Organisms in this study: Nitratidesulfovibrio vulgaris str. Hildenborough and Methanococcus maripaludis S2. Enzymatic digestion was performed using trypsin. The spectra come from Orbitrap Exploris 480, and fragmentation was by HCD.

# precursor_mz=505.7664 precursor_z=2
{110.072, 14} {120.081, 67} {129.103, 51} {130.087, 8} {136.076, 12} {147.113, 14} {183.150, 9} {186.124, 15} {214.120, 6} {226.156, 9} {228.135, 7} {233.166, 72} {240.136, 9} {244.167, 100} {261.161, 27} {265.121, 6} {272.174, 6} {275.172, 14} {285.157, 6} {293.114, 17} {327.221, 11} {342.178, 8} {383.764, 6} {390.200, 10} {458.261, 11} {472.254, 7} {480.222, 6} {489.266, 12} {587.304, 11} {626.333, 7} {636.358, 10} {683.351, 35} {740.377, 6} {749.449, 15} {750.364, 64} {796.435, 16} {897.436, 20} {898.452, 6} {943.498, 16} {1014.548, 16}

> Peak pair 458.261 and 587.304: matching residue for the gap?
For a gap of 129.043, the match is glutamate (E), with residue mass 129.043.

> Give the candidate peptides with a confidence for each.
LFYEVDPK (very high, 99%)

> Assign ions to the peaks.
244.167 [y2] | 233.166 [a2] | 120.081 [Imm-F] | 750.364 [y6] | 129.103 [y1-H2O] | 261.161 [b2] | 897.436 [y7] | 293.114 [int(YE)] | 147.113 [y1] | 136.076 [Imm-Y] | 587.304 [y5] | 458.261 [y4] | 226.156 [y2-H2O] | 130.087 [y1-NH3] | 265.121 [int(YE-CO)]